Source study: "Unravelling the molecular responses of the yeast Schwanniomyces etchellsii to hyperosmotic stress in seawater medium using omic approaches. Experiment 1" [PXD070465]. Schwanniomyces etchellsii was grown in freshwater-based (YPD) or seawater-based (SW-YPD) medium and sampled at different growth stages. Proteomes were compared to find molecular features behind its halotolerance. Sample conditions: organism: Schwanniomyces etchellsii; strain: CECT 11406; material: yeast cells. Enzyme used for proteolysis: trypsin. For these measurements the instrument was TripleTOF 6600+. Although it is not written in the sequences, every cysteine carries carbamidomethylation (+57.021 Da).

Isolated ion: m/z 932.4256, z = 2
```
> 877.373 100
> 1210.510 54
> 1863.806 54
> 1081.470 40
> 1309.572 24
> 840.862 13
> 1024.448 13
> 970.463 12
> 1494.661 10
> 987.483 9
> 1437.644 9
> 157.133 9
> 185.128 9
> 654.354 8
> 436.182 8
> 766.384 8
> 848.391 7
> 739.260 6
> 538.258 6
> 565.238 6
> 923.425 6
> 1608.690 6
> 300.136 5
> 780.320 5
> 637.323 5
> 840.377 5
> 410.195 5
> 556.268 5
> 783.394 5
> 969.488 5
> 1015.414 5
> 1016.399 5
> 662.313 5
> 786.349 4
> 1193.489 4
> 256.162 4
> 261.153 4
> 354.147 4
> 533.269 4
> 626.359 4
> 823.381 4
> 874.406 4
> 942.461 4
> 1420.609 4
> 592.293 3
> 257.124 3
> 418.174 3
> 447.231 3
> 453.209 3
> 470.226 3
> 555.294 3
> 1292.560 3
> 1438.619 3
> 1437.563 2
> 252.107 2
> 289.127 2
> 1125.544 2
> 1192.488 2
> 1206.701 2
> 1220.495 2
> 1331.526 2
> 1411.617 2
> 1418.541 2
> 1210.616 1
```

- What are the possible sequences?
  AIANGQVEGFPSQEECK 85%; alternatively AIANGQVEGFPTQDECK 5%

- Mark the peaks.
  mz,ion
436.182,y3 +ECK
565.238,y4 +E
780.320,y6 +SQ
877.373,y7 +P
1024.448,y8 +F
1081.470,y9 +G
1210.510,y10 +E
1309.572,y11 +V
1437.644,y12 +Q
1494.661,y13 +G
1608.690,y14 +N
840.377,y15²⁺ +A
185.128,b2 +AI
256.162,b3 +A
555.294,b6 +NGQ
654.354,b7 +V
783.394,b8 +E
987.483,b10 +GF
418.174,y3-H2O
1192.488,y10-H2O
1193.489,y10-NH3
1292.560,y11-NH3
1420.609,y12-NH3
538.258,b6-NH3
637.323,b7-NH3
766.384,b8-NH3
823.381,b9-NH3
969.488,b10-H2O
970.463,b10-NH3
157.133,a2
626.359,a7
923.425,p-H2O²⁺
Probably mixed in: HNDDEQYIWESNAGGK/2 at m/z 931.90, with b2 252.107, y6 533.269, y7 662.313, b6 739.260, y8 848.391, b8 1015.414